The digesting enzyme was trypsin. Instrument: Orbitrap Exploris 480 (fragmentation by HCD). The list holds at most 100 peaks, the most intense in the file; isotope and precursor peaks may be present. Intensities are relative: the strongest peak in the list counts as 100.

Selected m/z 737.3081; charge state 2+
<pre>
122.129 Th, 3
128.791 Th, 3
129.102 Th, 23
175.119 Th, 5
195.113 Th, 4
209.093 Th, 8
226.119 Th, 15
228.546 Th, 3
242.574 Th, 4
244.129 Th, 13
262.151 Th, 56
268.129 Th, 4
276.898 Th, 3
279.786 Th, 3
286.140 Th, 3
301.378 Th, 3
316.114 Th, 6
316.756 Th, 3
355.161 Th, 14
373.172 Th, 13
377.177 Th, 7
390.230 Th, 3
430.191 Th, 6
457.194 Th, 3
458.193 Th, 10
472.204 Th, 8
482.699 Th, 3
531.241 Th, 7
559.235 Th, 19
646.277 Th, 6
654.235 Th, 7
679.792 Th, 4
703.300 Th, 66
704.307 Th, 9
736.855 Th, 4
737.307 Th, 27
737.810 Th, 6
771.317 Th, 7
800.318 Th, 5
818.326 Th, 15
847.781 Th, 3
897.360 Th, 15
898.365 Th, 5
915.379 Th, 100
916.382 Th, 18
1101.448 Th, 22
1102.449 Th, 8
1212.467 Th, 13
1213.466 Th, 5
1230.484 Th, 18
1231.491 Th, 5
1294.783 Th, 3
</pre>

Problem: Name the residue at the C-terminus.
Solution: Arginine, written R.

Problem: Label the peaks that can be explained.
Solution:
- y_1 +R, 175.119
- y_2 +S, 262.151
- y_3 +D, 377.177
- y_6 +GPD, 646.277
- y_7 +G, 703.300
- y_8 +N(+0.98), 818.326
- y_9 +P, 915.379
- y_9 2+, 458.193
- y_11 +GE, 1101.448
- y_12 +E, 1230.484
- y_13 2+ +K, 679.792
- b_2 +DK, 244.129
- b_3 +E, 373.172
- b_4 +G, 430.191
- b_5 +E, 559.235
- b_7 +PN(+0.98), 771.317
- b_12, 1212.467
- y_8-H2O, 800.318
- y_9-H2O, 897.360
- b_2-H2O, 226.119
- b_3-H2O, 355.161
- b_10-H2O 2+, 482.699
- a_5, 531.241
- prec 2+, 737.307
- int EGE, 316.114
- y_7 iso1, 704.307
- prec 2+ iso1, 737.810
- y_9-H2O iso1, 898.365
- y_9 iso1, 916.382
- y_11 iso1, 1102.449
- b_12 iso1, 1213.466
- y_12 iso1, 1231.491

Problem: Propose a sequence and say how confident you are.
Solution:
- DKEGEPN(+0.98)GGPDDSR (near certain, 99%)

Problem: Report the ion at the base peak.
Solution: The peak at m/z 915.379 is assigned to y_9, which represents the last 9 residues (PNGGPDDSR), charge 1+.

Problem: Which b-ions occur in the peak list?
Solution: b2, b3, b4, b5, b7 and b12.

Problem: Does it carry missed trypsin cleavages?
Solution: The sequence shows 1: after K2.

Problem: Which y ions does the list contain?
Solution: y1, y2, y3, y6, y7, y8, y9, y11, y12 and y13.